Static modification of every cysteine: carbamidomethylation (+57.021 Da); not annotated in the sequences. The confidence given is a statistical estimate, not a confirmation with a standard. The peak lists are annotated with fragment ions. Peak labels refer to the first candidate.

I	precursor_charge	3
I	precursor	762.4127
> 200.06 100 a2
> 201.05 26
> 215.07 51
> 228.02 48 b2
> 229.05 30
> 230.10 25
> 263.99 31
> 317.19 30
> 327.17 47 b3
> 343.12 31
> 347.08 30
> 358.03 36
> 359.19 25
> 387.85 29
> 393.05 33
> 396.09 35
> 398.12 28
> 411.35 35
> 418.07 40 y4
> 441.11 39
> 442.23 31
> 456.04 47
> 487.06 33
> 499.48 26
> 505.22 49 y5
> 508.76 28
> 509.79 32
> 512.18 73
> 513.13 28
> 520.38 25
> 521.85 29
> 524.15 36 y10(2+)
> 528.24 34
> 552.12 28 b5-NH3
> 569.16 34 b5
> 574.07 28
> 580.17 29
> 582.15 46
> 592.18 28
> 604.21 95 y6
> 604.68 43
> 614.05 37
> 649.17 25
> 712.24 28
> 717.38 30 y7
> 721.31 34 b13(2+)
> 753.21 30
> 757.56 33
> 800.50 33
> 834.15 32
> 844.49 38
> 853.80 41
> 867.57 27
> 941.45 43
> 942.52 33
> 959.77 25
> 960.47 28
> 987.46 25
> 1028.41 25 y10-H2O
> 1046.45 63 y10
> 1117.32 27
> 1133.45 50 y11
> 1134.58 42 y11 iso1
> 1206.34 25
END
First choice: NIVLELEELVSSNQIVSDGVK [99%]
Modifications: none | Chemical formula: C99H169N25O36 | Bond coverage: 10 of 20 | Protein match: FIST C-domain domain-containing protein (Tery_3390, Q10Z33) | Protein positions: 223-243 | Residues the ladder does not order: N1-I2, L4-E5, L6-V10, S12-N13, D18-K21

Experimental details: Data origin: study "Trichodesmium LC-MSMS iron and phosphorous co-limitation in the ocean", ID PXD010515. The sample analysed here came from Trichodesmium erythraeum IMS101. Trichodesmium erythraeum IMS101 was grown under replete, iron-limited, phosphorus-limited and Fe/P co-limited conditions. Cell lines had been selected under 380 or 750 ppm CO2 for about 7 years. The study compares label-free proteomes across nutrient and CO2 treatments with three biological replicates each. Conditions of this sample: strain: IMS101. Enzyme used for proteolysis: trypsin. Measurements were performed with Orbitrap Fusion as the instrument. Fragment masses are of low resolution, good to about 0.5 m/z.